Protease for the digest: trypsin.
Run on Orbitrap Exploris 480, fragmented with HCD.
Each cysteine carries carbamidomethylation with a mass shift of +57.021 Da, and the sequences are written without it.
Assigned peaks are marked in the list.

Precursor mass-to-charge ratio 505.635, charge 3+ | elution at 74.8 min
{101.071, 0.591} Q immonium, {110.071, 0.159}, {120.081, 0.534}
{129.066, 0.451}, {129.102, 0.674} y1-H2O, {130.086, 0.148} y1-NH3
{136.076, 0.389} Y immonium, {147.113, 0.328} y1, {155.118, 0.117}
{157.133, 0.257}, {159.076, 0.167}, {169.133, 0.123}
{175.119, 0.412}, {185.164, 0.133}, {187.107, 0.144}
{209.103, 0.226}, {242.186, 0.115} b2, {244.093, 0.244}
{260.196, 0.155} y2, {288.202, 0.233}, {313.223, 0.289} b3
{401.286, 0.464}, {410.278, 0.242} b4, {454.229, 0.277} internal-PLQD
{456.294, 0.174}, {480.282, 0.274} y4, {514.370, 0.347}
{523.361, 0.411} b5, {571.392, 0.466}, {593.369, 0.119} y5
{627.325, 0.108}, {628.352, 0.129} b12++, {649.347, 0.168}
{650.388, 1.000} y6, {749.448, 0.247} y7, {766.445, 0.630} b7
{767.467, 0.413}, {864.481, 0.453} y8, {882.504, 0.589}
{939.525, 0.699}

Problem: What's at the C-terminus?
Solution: Lysine [K].

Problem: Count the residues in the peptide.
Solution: A total of 14 residues.

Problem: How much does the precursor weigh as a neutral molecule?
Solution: From (m/z − 1.00728) × 3 we get 1513.883 Da.

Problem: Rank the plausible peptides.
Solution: KLAPLQDVGLGYIK (0.99)